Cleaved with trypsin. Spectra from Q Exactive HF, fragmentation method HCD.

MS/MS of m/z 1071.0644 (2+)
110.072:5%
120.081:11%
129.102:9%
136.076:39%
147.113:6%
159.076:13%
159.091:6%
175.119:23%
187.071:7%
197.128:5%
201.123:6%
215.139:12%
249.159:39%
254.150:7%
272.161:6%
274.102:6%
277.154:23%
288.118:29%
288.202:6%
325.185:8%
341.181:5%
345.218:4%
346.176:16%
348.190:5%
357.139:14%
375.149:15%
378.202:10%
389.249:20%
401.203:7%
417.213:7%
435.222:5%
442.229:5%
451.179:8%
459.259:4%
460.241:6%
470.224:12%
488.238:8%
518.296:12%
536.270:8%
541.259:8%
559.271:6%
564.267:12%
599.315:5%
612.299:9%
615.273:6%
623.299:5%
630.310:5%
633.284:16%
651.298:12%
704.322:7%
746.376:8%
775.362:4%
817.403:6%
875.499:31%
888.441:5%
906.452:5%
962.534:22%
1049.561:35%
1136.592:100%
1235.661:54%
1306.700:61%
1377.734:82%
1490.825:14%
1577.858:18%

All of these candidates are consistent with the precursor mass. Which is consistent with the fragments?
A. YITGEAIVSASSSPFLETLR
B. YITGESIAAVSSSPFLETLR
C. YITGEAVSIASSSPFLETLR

Option: B; peptide: YITGESIAAVSSSPFLETLR. Matched fragment ions of the b and y series: 13 for A, 19 for B and 13 for C.

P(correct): 99%
Annotation: {"y1": 175.119, "y2": 288.202, "y3": 389.249, "y4": 518.296, "y7": 875.499, "y8": 962.534, "y9": 1049.561, "y10": 1136.592, "y11": 1235.661, "y12": 1306.700, "y13": 1377.734, "y14": 1490.825, "y15": 1577.858, "b2": 277.154, "b3": 378.202, "b4": 435.222, "b5": 564.267, "b6": 651.298, "b9": 906.452, "b4-H2O": 417.213, "b6-H2O": 633.284, "b7-H2O": 746.376, "b8-H2O": 817.403, "b9-H2O": 888.441, "a2": 249.159, "a5": 536.270, "a6": 623.299, "int(TG)": 159.076, "int(GE)": 187.071, "int(IT-H2O)": 197.128, "int(SI)": 201.123, "int(IT)": 215.139, "int(ITG-H2O)": 254.150, "int(ITG)": 272.161, "int(GES)": 274.102, "int(TGE)": 288.118, "int(TGES)": 375.149, "int(ITGE)": 401.203, "imm F": 120.081, "imm Y": 136.076}